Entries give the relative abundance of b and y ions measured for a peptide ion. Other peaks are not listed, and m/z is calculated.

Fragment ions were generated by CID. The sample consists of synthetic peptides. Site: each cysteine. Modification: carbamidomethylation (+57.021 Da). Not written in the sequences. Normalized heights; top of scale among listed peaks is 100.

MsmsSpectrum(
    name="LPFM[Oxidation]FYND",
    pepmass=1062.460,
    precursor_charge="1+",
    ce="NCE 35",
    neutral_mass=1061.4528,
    peak_mz=[358.213,411.151,505.248,558.219,652.316,705.255,815.380,852.323,929.423,949.376],
    y=[3,2,28,4,51,21,72,12,100,37],
    ion=["b3+","y3+","b4+","y4+","b5+","y5+","b6+","y6+","b7+","y7+"]
)

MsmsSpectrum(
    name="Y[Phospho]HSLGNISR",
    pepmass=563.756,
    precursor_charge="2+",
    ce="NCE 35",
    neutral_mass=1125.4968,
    peak_mz=[175.119,245.143,262.151,375.235,381.096,433.184,442.241,468.128,476.700,489.278,546.299,581.212,638.233,659.383,746.416,752.276,865.360,952.392],
    y=[2,2,7,6,100,8,14,12,2,5,85,7,2,30,100,4,10,2],
    ion=["y1+","y4++","y2+","y3+","b2+","b7++","y8++","b3+","b8++","y4+","y5+","b4+","b5+","y6+","y7+","b6+","b7+","b8+"]
)

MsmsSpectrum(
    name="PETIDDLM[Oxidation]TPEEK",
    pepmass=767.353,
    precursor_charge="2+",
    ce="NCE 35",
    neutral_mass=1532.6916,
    peak_mz=[227.103,276.155,328.150,375.671,405.198,432.213,441.234,489.726,502.251,556.261,603.298,654.305,671.288,718.827,750.334,784.372,863.418,931.408,978.445,1032.455,1093.472,1206.556,1258.551,1307.604,1387.593,1436.646],
    y=[12,10,22,2,5,5,12,5,77,48,55,12,38,5,38,8,55,12,75,20,100,35,15,88,20,5],
    ion=["b2+","y2+","b3+","y6++","y3+","y7++","b4+","y8++","y4+","b5+","y5+","y11++","b6+","y12++","y6+","b7+","y7+","b8+","y8+","b9+","y9+","y10+","b11+","y11+","b12+","y12+"]
)